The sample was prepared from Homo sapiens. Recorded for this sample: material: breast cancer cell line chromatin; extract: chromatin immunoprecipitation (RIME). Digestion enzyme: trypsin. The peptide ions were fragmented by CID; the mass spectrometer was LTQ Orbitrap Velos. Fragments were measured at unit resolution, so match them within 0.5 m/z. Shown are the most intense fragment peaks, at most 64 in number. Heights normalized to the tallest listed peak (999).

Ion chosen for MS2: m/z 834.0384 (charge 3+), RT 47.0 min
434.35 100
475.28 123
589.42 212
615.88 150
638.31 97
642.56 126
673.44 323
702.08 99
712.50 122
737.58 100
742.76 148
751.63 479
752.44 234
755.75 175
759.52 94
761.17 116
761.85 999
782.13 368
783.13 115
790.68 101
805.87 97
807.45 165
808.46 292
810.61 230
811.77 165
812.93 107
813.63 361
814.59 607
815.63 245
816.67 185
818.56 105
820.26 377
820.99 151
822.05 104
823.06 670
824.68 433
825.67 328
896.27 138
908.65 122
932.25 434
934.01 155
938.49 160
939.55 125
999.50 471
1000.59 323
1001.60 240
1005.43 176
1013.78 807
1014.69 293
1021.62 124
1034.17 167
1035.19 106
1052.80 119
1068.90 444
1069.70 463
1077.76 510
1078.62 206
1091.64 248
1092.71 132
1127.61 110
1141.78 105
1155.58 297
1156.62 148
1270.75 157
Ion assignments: none
ID: no reliable match
Observed mass: 2499.093 Da